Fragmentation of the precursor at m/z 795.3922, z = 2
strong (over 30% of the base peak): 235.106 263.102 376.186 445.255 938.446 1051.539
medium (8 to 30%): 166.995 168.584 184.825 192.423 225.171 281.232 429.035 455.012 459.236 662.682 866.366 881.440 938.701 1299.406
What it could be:
* DFLYLGANVQYMR, probability 0.90
Monoisotopic mass: 1588.7708 Da
Mass error: -0.6 ppm
Precursor neutral mass: 1588.770 Da
Order not fixed by the main ion series: D1-F2, A7-R13
Ion assignments:
235.11,a2
263.10,b2
376.19,b3
881.44,y7
938.45,y8
1051.54,y9

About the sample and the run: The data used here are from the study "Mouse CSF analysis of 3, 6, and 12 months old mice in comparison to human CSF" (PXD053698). Organisms in this study: Homo sapiens and Mus musculus. 5 µl CSF digested with LysC/trypsin in deoxycholate buffer, reduced/alkylated, STAGE-tip C18 desalted; nanoLC C18 30 cm column, 200 min gradient, Q Exactive top-10 data-dependent acquisition, label-free quantification. Experimental condition: material: cerebrospinal fluid. Digestion: trypsin. The fragmentation method was HCD, and the measurements were made on Q Exactive.